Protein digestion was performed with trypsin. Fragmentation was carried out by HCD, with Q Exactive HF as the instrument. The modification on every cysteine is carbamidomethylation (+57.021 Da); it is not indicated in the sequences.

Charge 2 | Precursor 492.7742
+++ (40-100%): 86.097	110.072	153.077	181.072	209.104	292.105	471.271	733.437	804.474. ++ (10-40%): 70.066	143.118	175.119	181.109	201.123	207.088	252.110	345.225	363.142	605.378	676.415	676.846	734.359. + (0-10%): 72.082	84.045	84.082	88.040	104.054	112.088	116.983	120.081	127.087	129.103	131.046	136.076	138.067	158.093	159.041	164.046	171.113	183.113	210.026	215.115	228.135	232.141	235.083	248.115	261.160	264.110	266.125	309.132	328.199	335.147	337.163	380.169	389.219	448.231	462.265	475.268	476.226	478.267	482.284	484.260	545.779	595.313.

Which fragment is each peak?
y1 = 175.119 | y2 = 232.141 | y3 = 345.225 | y5 = 605.378 | y6 = 676.415 | y7 = 733.437 | y8 = 804.474 | b1 = 181.072 | b2 = 252.110 | b3 = 309.132 | b4 = 380.169 | y1-NH3 = 158.093 | y2-NH3 = 215.115 | y3-NH3 = 328.199 | y4-NH3 = 475.268 | a1 = 153.077 | parent-NH3++ = 484.260 | LG-CO internal = 143.118 | LG internal = 171.113 | LF internal = 261.160 | GALF internal = 389.219 | immonium L/I = 86.097 | immonium H = 110.072 | immonium R-NH3 = 112.088 | immonium F = 120.081

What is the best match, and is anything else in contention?
(carb)-HAGALFLGR
Probability: 85%
Runners-up: anything else [15%]